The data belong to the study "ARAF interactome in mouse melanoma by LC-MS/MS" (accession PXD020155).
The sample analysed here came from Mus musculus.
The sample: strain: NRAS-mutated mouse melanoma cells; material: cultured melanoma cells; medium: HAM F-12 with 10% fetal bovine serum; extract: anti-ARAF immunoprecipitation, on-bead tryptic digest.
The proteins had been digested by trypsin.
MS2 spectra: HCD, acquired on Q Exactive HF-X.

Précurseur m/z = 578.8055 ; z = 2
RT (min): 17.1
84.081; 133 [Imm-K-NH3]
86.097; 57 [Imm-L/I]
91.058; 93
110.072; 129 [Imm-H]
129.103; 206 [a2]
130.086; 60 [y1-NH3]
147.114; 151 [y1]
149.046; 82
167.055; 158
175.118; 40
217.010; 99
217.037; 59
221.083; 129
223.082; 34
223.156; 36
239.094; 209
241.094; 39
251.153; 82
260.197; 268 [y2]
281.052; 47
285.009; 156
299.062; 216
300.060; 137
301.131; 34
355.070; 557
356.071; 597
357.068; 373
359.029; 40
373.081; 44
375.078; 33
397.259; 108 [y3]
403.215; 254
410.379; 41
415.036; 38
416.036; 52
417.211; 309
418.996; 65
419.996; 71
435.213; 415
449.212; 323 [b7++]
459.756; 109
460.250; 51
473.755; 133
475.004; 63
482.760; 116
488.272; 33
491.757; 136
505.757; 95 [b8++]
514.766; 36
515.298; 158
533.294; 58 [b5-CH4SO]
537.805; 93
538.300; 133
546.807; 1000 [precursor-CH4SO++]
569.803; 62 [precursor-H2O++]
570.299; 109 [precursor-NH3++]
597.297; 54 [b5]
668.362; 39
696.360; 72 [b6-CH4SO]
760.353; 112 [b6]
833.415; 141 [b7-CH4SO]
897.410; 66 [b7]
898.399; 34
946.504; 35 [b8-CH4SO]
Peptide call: VGM(ox)RHYHLK - 98%
Modified residues: oxidation on M3 | Mass error: -0.6 ppm | Bond coverage: 4 of 8 | Organism: Mus musculus | Measured neutral mass: 1155.596 Da